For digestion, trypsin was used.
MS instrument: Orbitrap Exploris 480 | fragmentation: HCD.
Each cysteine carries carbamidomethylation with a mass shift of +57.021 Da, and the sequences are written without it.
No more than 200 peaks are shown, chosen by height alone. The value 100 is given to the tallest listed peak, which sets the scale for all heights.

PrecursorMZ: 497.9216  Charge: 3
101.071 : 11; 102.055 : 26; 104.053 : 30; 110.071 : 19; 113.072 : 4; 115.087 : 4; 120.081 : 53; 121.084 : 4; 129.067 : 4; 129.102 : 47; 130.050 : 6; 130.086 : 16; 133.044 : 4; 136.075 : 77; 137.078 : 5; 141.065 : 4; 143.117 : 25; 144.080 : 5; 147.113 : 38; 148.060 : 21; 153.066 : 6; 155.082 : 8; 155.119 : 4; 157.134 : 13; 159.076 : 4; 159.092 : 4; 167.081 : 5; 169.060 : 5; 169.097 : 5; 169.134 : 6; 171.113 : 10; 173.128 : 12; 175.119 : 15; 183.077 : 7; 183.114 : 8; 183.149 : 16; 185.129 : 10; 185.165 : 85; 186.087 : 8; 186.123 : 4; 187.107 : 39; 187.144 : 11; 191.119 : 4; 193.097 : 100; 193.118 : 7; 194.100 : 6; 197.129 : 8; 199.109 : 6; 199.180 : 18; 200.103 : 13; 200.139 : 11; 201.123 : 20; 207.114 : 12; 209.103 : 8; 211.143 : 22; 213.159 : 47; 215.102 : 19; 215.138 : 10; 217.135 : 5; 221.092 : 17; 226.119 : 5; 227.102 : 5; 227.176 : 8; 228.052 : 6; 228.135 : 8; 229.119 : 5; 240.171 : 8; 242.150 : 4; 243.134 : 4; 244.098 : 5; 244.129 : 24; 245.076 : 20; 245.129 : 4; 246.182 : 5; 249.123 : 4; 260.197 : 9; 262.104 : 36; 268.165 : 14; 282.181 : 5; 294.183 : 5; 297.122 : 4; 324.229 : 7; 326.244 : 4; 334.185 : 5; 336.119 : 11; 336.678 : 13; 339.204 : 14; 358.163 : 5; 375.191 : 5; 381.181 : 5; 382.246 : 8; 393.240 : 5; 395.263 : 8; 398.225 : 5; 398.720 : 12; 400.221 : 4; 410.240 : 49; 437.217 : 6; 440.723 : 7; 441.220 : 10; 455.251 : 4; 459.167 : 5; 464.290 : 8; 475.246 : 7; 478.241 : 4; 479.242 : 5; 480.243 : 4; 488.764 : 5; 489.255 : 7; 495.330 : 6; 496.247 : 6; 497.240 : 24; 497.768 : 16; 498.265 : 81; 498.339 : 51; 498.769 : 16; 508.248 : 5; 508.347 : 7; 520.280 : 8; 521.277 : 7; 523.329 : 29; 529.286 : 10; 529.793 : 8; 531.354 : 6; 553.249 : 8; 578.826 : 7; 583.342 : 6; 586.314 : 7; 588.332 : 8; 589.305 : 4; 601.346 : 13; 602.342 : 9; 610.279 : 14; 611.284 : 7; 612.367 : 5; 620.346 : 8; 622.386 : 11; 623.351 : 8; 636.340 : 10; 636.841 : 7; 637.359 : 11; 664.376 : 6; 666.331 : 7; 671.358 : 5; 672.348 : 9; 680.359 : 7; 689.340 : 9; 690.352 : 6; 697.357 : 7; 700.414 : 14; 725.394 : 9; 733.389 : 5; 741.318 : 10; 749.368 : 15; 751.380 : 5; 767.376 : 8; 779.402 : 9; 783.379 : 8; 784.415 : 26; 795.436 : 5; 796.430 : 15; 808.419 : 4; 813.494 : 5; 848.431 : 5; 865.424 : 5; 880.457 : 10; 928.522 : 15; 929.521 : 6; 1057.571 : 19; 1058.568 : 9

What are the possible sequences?
GYDVEDIVHAFVK
Chance of being right: 0.99

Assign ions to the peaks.
193.097 a2, 136.075 imm. Y, 120.081 imm. F, 129.102 y1-H2O, 147.113 y1, 102.055 imm. E, 110.071 imm. H, 1057.571 y9, 221.092 b2, 130.086 y1-NH3, 928.522 y8, 700.414 y6, 601.346 y5, 336.119 b3, 529.286 y9^2, 636.340 y11^2, 1058.568 y9+i, 464.290 y4, 520.280 y9-H2O^2, 529.793 y9^2+i, 197.129 y3^2, 578.826 y10^2, 636.841 y11^2+i, 929.521 y8+i, 194.100 a2+i, 813.494 y7, 246.182 y2, 358.163 int(EDI), 137.078 imm. Y+i, 121.084 imm. F+i

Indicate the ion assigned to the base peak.
You are looking at a2 at m/z 193.097, which corresponds to the first 2 residues (GY), charge 1+, minus CO.

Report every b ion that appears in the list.
b2 and b3.

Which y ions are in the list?
y1, y2, y3, y4, y5, y6, y7, y8, y9, y10 and y11.